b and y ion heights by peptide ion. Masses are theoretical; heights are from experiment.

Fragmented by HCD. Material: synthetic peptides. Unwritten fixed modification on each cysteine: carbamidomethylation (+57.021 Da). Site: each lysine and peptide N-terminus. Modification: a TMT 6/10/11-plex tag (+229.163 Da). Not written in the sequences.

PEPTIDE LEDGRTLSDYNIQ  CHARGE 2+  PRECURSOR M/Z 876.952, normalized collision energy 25
m=472.297 h=125 "b2+"
m=587.324 h=875 "b3+"
m=608.822 h=1000 "b9++"
m=747.375 h=375 "b11++"
m=803.917 h=750 "b12++"
m=1166.580 h=375 "y10+"

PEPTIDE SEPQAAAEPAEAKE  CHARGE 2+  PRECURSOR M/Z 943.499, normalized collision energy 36
m=317.202 h=350 "b1+"
m=446.245 h=960 "b2+"
m=505.318 h=190 "y2+"
m=543.298 h=60 "b3+"
m=576.355 h=310 "y3+"
m=671.356 h=270 "b4+"
m=672.354 h=40 "y11++"
m=705.398 h=120 "y4+"
m=720.880 h=30 "y12++"
m=742.393 h=300 "b5+"
m=776.435 h=40 "y5+"
m=813.430 h=260 "b6+"
m=869.972 h=150 "b13++"
m=873.488 h=1000 "y6+"
m=884.468 h=220 "b7+"
m=1002.531 h=190 "y7+"
m=1013.510 h=400 "b8+"
m=1073.568 h=230 "y8+"
m=1144.605 h=180 "y9+"
m=1181.600 h=40 "b10+"
m=1215.642 h=120 "y10+"
m=1310.643 h=60 "b11+"
m=1343.700 h=20 "y11+"
m=1381.680 h=40 "b12+"
m=1440.753 h=280 "y12+"

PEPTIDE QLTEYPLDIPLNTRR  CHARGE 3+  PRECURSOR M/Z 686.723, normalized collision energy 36
m=175.119 h=310 "y1+"
m=273.659 h=20 "y4++"
m=331.220 h=40 "y2+"
m=358.229 h=170 "b1+"
m=378.727 h=510 "y6++"
m=432.268 h=30 "y3+"
m=435.269 h=1000 "y7++"
m=471.313 h=130 "b2+"
m=492.783 h=20 "y8++"
m=546.311 h=40 "y4+"
m=572.361 h=140 "b3+"
m=597.851 h=120 "y10++"
m=659.395 h=70 "y5+"
m=679.383 h=130 "y11++"
m=701.403 h=760 "b4+"
m=756.448 h=320 "y6+"
m=794.428 h=50 "y13++"
m=850.970 h=70 "y14++"
m=864.466 h=690 "b5+"
m=869.532 h=130 "y7+"
m=942.525 h=90 "b14++"
m=984.559 h=60 "y8+"
m=1074.603 h=40 "b7+"
m=1097.643 h=30 "y9+"
m=1189.630 h=440 "b8+"
m=1194.695 h=50 "y10+"
m=1302.714 h=40 "b9+"

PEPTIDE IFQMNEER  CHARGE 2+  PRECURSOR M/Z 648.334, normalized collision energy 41
m=175.119 h=1000 "y1+"
m=304.162 h=670 "y2+"
m=343.254 h=610 "b1+"
m=433.204 h=50 "y3+"
m=490.323 h=490 "b2+"
m=547.247 h=70 "y4+"
m=618.381 h=720 "b3+"
m=678.288 h=120 "y5+"
m=749.422 h=230 "b4+"
m=806.346 h=90 "y6+"
m=863.465 h=190 "b5+"
m=953.415 h=370 "y7+"
m=992.507 h=90 "b6+"

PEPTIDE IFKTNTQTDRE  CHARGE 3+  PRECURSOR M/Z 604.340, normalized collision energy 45
m=148.060 h=60 "y1+"
m=304.162 h=1000 "y2+"
m=343.254 h=480 "b1+"
m=419.188 h=70 "y3+"
m=424.294 h=220 "b3++"
m=474.818 h=120 "b4++"
m=490.323 h=140 "b2+"
m=520.236 h=60 "y4+"
m=531.839 h=250 "b5++"
m=582.363 h=100 "b6++"
m=646.392 h=70 "b7++"
m=648.295 h=50 "y5+"
m=661.349 h=40 "y9++"
m=696.916 h=10 "b8++"
m=734.883 h=80 "y10++"
m=749.342 h=50 "y6+"
m=754.430 h=100 "b9++"
m=863.385 h=60 "y7+"
m=964.433 h=70 "y8+"

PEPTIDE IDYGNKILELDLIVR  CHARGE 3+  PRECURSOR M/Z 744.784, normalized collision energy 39
m=175.119 h=656 "y1+"
m=274.187 h=86 "y2+"
m=343.254 h=269 "b1+"
m=387.271 h=269 "y3+"
m=458.281 h=591 "b2+"
m=500.355 h=1000 "y4+"
m=575.337 h=376 "b6++"
m=615.382 h=97 "y5+"
m=621.345 h=65 "b3+"
m=631.879 h=258 "b7++"
m=688.421 h=172 "b8++"
m=720.971 h=32 "y10++"
m=728.466 h=194 "y6+"
m=752.942 h=290 "b9++"
m=777.993 h=54 "y11++"
m=792.409 h=97 "b5+"
m=806.503 h=86 "y12++"
m=857.509 h=118 "y7+"
m=866.998 h=882 "b11++"
m=888.035 h=226 "y13++"
m=923.540 h=290 "b12++"
m=945.549 h=108 "y14++"
m=970.593 h=204 "y8+"
m=980.082 h=21 "b13++"
m=1029.616 h=161 "b14++"
m=1083.677 h=97 "y9+"
m=1262.751 h=86 "b7+"
m=1504.878 h=21 "b9+"
m=1617.962 h=65 "b10+"
m=1732.989 h=21 "b11+"
m=1846.073 h=32 "b12+"

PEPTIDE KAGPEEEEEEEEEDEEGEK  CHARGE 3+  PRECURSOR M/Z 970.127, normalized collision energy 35
m=294.218 h=90 "b1++"
m=329.736 h=100 "b2++"
m=358.247 h=150 "b3++"
m=376.276 h=610 "y1+"
m=406.773 h=30 "b4++"
m=471.295 h=480 "b5++"
m=505.318 h=210 "y2+"
m=535.816 h=530 "b6++"
m=562.340 h=980 "y3+"
m=587.428 h=320 "b1+"
m=600.337 h=750 "b7++"
m=658.465 h=180 "b2+"
m=664.859 h=930 "b8++"
m=691.382 h=510 "y4+"
m=715.487 h=150 "b3+"
m=729.380 h=1000 "b9++"
m=793.901 h=920 "b10++"
m=820.425 h=610 "y5+"
m=858.422 h=780 "b11++"
m=922.944 h=430 "b12++"
m=935.452 h=570 "y6+"
m=941.582 h=140 "b5+"
m=987.465 h=210 "b13++"
m=1044.979 h=390 "b14++"
m=1064.495 h=450 "y7+"
m=1070.625 h=140 "b6+"
m=1097.448 h=10 "y16++"
m=1109.500 h=130 "b15++"
m=1174.021 h=80 "b16++"
m=1193.537 h=390 "y8+"
m=1199.667 h=140 "b7+"
m=1202.532 h=30 "b17++"
m=1267.053 h=40 "b18++"
m=1322.580 h=270 "y9+"
m=1328.710 h=140 "b8+"
m=1451.622 h=140 "y10+"
m=1457.752 h=120 "b9+"
m=1580.665 h=100 "y11+"
m=1586.795 h=80 "b10+"
m=1709.708 h=40 "y12+"
m=1715.838 h=30 "b11+"
m=1838.750 h=30 "y13+"
m=1844.880 h=30 "b12+"
m=1967.793 h=20 "y14+"

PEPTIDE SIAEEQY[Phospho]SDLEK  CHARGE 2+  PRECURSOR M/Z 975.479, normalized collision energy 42
m=317.202 h=1000 "b1+"
m=376.276 h=690 "y1+"
m=430.286 h=570 "b2+"
m=501.323 h=500 "b3+"
m=505.318 h=230 "y2+"
m=618.402 h=370 "y3+"
m=630.366 h=400 "b4+"
m=733.429 h=80 "y4+"
m=759.409 h=250 "b5+"
m=820.461 h=90 "y5+"
m=887.467 h=160 "b6+"
m=1130.497 h=30 "b7+"
m=1332.556 h=40 "b9+"

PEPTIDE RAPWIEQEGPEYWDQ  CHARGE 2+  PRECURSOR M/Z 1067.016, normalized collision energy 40
m=147.076 h=400 "y1+"
m=262.103 h=430 "y2+"
m=386.271 h=1000 "b1+"
m=448.183 h=70 "y3+"
m=457.308 h=350 "b2+"
m=554.361 h=50 "b3+"
m=555.817 h=600 "b7++"
m=620.338 h=520 "b8++"
m=648.849 h=870 "b9++"
m=697.375 h=240 "b10++"
m=740.440 h=410 "b4+"
m=761.896 h=560 "b11++"
m=837.341 h=30 "y6+"
m=843.428 h=50 "b12++"
m=853.525 h=210 "b5+"
m=982.567 h=560 "b6+"
m=1110.626 h=170 "b7+"
m=1239.668 h=290 "b8+"
m=1296.690 h=320 "b9+"
m=1522.785 h=170 "b11+"

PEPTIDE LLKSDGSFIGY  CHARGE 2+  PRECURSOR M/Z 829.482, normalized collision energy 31
m=182.081 h=30 "y1+"
m=239.103 h=40 "y2+"
m=343.254 h=90 "b1+"
m=352.187 h=20 "y3+"
m=456.338 h=50 "b2+"
m=508.331 h=1000 "b5++"
m=536.842 h=60 "b6++"
m=580.358 h=390 "b7++"
m=653.892 h=1000 "b8++"
m=710.434 h=590 "b9++"
m=738.945 h=260 "b10++"
m=813.596 h=20 "b3+"
m=1015.655 h=20 "b5+"
m=1159.709 h=30 "b7+"
m=1202.625 h=20 "y9+"
m=1306.777 h=20 "b8+"
m=1315.710 h=20 "y10+"

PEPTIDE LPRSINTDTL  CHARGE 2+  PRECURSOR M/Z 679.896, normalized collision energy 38
m=132.102 h=40 "y1+"
m=233.150 h=110 "y2+"
m=343.254 h=260 "b1+"
m=398.766 h=10 "b5++"
m=455.787 h=60 "b6++"
m=506.311 h=30 "b7++"
m=563.825 h=1000 "b8++"
m=596.408 h=10 "b3+"
m=614.348 h=110 "b9++"
m=910.567 h=20 "b6+"
m=1016.537 h=150 "y9+"
m=1126.642 h=60 "b8+"

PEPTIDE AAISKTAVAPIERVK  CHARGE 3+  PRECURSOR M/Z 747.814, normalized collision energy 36
m=301.207 h=418 "b1+"
m=316.226 h=255 "y3++"
m=372.244 h=600 "b2+"
m=376.276 h=727 "y1+"
m=465.313 h=182 "b5++"
m=475.344 h=182 "y2+"
m=485.328 h=382 "b3+"
m=485.816 h=218 "y6++"
m=515.837 h=327 "b6++"
m=551.355 h=873 "b7++"
m=572.361 h=127 "b4+"
m=600.889 h=1000 "b8++"
m=631.445 h=200 "y3+"
m=636.408 h=945 "b9++"
m=656.911 h=109 "y10++"
m=741.476 h=146 "b11++"
m=805.998 h=200 "b12++"
m=879.056 h=455 "y12++"
m=884.048 h=164 "b13++"
m=935.598 h=236 "y13++"
m=970.625 h=545 "y6+"
m=971.117 h=309 "y14++"
m=1041.662 h=491 "y7+"
m=1140.730 h=146 "y8+"
m=1211.767 h=146 "y9+"

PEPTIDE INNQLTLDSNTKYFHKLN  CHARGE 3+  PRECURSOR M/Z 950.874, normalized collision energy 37
m=133.061 h=75 "y1+"
m=343.254 h=850 "b1+"
m=457.297 h=500 "b2+"
m=571.340 h=350 "b3+"
m=603.403 h=550 "y3+"
m=699.399 h=850 "b4+"
m=704.429 h=100 "y7++"
m=740.462 h=475 "y4+"
m=754.953 h=125 "y8++"
m=812.483 h=550 "b5+"
m=855.491 h=1000 "y10++"
m=887.530 h=550 "y5+"
m=901.015 h=250 "b12++"
m=913.530 h=500 "b6+"
m=969.546 h=100 "y12++"
m=982.546 h=275 "b13++"
m=1020.070 h=200 "y13++"
m=1026.615 h=200 "b7+"
m=1050.593 h=250 "y6+"
m=1056.080 h=150 "b14++"
m=1076.612 h=150 "y14++"
m=1124.610 h=350 "b15++"
m=1140.641 h=100 "y15++"
m=1141.641 h=775 "b8+"